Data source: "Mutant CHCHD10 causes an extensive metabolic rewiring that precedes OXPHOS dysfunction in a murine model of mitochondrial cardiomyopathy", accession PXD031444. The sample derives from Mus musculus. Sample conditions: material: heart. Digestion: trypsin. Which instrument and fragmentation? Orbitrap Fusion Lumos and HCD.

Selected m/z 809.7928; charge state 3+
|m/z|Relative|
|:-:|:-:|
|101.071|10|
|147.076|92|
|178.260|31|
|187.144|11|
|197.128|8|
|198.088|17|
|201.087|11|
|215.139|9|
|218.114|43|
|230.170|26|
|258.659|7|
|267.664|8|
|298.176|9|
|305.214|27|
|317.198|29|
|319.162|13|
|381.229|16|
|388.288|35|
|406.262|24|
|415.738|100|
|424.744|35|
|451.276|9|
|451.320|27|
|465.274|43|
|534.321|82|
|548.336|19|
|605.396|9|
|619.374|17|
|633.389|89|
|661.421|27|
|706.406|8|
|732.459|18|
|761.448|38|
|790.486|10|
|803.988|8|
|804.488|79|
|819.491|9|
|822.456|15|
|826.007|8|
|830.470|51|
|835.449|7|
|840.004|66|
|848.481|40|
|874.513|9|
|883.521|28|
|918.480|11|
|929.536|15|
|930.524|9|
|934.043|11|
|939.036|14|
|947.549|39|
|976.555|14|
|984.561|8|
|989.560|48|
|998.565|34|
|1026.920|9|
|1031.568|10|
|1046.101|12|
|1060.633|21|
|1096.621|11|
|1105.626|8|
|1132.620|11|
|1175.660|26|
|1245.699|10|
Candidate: [TMTpro]-TQVQSVIDK[TMTpro]ASETLTAQ, probability 99%
PTMs: a TMTpro tag on the N-terminus and a TMTpro tag on K9 | Formula: C92[13C]14H181N23[15N]4O36 | Theoretical neutral mass: 2426.3514 Da | Explained intensity: 67% | Backbone bonds with an ion: 15 of 16 | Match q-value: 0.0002 | Protein match: Apolipoprotein A-I (Apoa1, Q00623) | Species: Mus musculus | Neutral mass: 2426.357 Da | Residues the ladder does not order: E12-T13
Ions assigned: 101.071 [imm Q], 147.076 [y1], 187.144 [internal TL-CO], 197.128 [internal TL-H2O], 201.087 [y2-NH3], 215.139 [internal TL], 218.114 [y2], 305.214 [cleaved tag], 319.162 [y3], 406.262 [b1], 534.321 [b2], 548.336 [internal DK[TMTpro]], 605.396 [a3], 619.374 [internal DK[TMTpro]A], 633.389 [b3], 661.421 [internal IDK[TMTpro]], 706.406 [internal DK[TMTpro]AS], 732.459 [internal IDK[TMTpro]A], 761.448 [b4], 804.488 [b9++], 830.470 [b5-H2O], 840.004 [b10++], 848.481 [b5], 874.513 [b11-H2O++], 883.521 [b11++], 929.536 [b6-H2O], 930.524 [b6-NH3], 939.036 [b12-H2O++], 947.549 [b6], 989.560 [b13-H2O++], 998.565 [b13++], 1046.101 [b14-H2O++], 1060.633 [b7], 1096.621 [b15-H2O++], 1105.626 [b15++], 1175.660 [b8]